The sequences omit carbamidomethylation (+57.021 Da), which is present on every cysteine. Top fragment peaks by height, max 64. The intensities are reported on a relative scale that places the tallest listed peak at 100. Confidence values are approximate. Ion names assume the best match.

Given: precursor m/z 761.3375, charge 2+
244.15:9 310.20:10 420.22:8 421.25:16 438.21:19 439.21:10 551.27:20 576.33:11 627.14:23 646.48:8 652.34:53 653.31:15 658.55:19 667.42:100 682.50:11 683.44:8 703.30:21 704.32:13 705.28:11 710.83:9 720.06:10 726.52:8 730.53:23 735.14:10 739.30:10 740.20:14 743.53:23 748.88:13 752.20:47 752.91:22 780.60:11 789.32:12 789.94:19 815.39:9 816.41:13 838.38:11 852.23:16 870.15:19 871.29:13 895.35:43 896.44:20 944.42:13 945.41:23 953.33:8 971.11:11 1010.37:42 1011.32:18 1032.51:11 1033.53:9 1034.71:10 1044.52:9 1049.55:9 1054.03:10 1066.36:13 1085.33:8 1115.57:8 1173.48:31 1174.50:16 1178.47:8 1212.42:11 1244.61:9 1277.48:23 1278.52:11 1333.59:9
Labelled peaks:
  310.20 y2
  438.21 y3
  551.27 y4
  652.34 y5
  838.38 y6
  895.35 y7
  1010.37 y8
  1173.48 y9
  1333.59 y10
  667.42 y10²⁺
  710.83 y11²⁺
  627.14 b5
  870.15 b7
  1212.42 b10
  420.22 y3-H2O
  852.23 b7-H2O
  953.33 b8-H2O
  1066.36 b9-H2O
  752.20 precursor-H2O²⁺
  653.31 y5 13C
  871.29 b7 13C
  896.44 y7 13C
  1011.32 y8 13C
  1174.50 y9 13C
Candidates:
1) TSCYDGWTIQYK (confidence 0.99)
Mods: only the fixed ones | Elemental formula: C68H96N16O22S | Share of listed intensity explained: 53% | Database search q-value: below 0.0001 | Precursor neutral mass: 1520.660 Da | Order taken from the database: Y11-K12

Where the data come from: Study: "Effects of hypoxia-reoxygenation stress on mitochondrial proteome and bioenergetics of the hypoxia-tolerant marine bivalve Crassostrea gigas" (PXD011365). The sample was taken from Magallana gigas. Recorded for this sample: material: gill mitochondria; extract: phosphoprotein-enriched mitochondrial proteins. The peptides result from digestion with trypsin. Fragments were measured at unit resolution, so match them within 0.5 m/z.